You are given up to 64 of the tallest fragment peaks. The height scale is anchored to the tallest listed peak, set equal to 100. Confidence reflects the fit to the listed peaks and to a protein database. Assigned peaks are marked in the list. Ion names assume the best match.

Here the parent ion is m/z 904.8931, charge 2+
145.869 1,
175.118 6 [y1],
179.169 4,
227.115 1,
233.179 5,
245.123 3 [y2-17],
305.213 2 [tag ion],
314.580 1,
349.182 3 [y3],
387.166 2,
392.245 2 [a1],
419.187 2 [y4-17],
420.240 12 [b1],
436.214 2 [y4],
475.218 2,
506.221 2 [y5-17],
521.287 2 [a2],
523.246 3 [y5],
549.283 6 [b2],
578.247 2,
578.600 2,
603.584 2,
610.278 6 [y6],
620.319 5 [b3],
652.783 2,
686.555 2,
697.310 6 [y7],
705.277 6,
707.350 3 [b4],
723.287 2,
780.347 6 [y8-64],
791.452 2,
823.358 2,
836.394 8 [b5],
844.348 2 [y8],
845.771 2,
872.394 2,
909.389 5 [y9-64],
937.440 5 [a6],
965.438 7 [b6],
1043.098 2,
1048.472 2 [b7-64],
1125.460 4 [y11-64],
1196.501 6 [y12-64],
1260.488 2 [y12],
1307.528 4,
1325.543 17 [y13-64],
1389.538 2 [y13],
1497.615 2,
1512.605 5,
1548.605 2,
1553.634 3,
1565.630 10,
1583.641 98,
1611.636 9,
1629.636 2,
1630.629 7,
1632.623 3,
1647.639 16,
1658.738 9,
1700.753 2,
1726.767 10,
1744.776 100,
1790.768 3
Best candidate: (tmtpro)-DEASEEM(ox)SSSSSSR - 0.99
PTMs: a TMTpro tag on the N-terminus and oxidation on M7
Elemental formula: C62[13C]7H114N18[15N]2O34S
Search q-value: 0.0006
Protein: Seminal vesicle secretory protein 4 (Svs4, P18419)
Residues: 65-78
Protein's organism: Mus musculus
Precursor neutral mass: 1807.772 Da
Order not fixed by the main ion series: none

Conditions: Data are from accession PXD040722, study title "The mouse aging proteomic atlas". Material from Mus musculus was analysed. Recorded for this sample: strain: C57BL/6J; genotype: wild type; mixed in run: ages 6, 15, 24 and 30 months. The sample was digested using trypsin. Instrument = Orbitrap Fusion Lumos.